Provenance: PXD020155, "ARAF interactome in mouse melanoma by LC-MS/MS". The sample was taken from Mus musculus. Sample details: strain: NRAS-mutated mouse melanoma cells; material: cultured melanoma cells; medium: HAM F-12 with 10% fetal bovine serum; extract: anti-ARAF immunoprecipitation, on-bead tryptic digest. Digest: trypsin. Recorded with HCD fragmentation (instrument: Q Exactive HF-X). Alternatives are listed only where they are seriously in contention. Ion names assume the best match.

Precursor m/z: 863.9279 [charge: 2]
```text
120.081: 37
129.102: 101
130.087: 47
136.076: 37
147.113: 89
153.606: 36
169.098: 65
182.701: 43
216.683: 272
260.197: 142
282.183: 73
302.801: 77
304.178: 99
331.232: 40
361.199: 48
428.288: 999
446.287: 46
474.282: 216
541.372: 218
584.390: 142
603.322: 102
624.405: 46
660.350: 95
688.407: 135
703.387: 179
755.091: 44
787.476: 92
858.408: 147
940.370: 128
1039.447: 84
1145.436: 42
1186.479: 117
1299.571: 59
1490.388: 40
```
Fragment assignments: 120.081 immonium F; 129.102 y1-H2O; 130.087 y1-NH3; 147.113 y1; 169.098 int PA; 260.197 y2; 282.183 int IPA; 304.178 b2; 331.232 y3; 361.199 b3; 428.288 y4; 446.287 a4; 474.282 b4; 541.372 y5; 603.322 b5; 624.405 y6-CH4SO; 660.350 b6; 688.407 y6; 787.476 y7; 1039.447 b9; 1186.479 b10; 1299.571 b11
Best candidate: RFGLEGC[+47.9847]EVM[+15.9949]IPALK (85%)
Elemental formula: C74H123N19O24S2 | Calculated mass: 1725.8430 Da | Precursor mass error: -1.0 ppm | Matched intensity: 71% | Species: Mus musculus